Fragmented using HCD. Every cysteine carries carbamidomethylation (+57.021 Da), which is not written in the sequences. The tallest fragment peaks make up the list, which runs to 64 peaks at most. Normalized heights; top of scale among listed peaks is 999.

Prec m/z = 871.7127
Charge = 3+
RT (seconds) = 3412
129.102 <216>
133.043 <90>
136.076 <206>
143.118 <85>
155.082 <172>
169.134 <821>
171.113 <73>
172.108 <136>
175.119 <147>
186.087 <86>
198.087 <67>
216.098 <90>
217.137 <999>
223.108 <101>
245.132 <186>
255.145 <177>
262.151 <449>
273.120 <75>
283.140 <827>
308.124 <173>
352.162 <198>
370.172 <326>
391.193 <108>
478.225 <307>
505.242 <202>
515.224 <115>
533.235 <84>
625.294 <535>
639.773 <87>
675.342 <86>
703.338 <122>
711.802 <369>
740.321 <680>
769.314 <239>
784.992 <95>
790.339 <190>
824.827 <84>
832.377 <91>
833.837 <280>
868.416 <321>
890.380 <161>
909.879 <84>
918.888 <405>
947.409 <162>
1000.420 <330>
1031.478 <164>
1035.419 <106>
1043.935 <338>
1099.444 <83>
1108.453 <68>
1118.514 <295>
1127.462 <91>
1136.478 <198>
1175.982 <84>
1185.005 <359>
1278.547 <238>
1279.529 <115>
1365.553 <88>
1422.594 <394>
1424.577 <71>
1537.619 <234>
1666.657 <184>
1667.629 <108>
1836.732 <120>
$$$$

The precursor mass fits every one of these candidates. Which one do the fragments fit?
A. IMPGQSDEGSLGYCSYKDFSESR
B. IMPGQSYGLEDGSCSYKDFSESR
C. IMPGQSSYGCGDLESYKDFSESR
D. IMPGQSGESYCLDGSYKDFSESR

(B)
The b and y ion matches total 16 for A, 24 for B, 14 for C and 14 for D.

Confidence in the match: secure, 99%
Peaks accounted for: 217.137 -> a2; 283.140 -> internal PGQ; 740.321 -> y6; 625.294 -> y5; 262.151 -> y2; 918.888 -> y16++; 1422.594 -> y12; 711.802 -> y12++; 1185.005 -> y21++; 1043.935 -> y18++; 1000.420 -> y17++; 370.172 -> internal PGQS; 868.416 -> y7; 478.225 -> y4; 1118.514 -> y9; 833.837 -> y14++; 769.314 -> y13++; 1278.547 -> y10; 1537.619 -> y13; 136.076 -> imm(Y); 1136.478 -> y20++; 790.339 -> y21+++; 245.132 -> b2; 1666.657 -> y14; 308.124 -> internal SYG; 155.082 -> internal PG; 1031.478 -> y8; 890.380 -> y15++; 175.119 -> y1; 391.193 -> y3; 1035.419 -> y18-NH3++; 1127.462 -> y20-H2O++; 216.098 -> internal QS; 133.043 -> imm(C(cam)); 639.773 -> y10++; 186.087 -> internal GQ; 143.118 -> internal GL-CO; 533.235 -> internal PGQSY; 824.827 -> y14-H2O++; 909.879 -> y16-H2O++; 1099.444 -> y19-NH3++; 273.120 -> internal GQS; 171.113 -> internal GL; 198.087 -> internal QS-H2O